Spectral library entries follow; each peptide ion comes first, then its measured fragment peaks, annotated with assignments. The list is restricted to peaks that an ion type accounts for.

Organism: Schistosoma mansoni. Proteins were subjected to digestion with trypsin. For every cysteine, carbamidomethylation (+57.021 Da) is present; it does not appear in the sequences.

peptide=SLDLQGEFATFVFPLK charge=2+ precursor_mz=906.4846
• [129.102]=10.8 [y1-H2O]
• [130.086]=5.9 [y1-NH3]
• [147.113]=14.8 [y1]
• [173.128]=60.3 [a2]
• [183.149]=11.2 [internal PL-CO]
• [201.123]=65.7 [b2]
• [211.144]=10.0 [internal PL]
• [217.134]=6.5 [internal FP-CO]
• [229.117]=16.5 [internal LD]
• [242.150]=5.8 [internal LQ]
• [245.128]=7.2 [internal FP]
• [249.122]=8.2 [internal TF]
• [260.197]=8.9 [y2]
• [316.150]=100.0 [b3]
• [334.139]=5.7 [internal GEF]
• [357.249]=63.9 [y3]
• [429.236]=5.5 [b4]
• [504.318]=46.0 [y4]
• [603.389]=7.3 [y5]
• [750.458]=8.0 [y6]
• [851.505]=7.7 [y7]
• [922.540]=10.0 [y8]
• [1069.614]=14.2 [y9]
• [1255.675]=29.0 [y11]
• [1366.704]=6.4 [y12-NH3]
How sure: 99%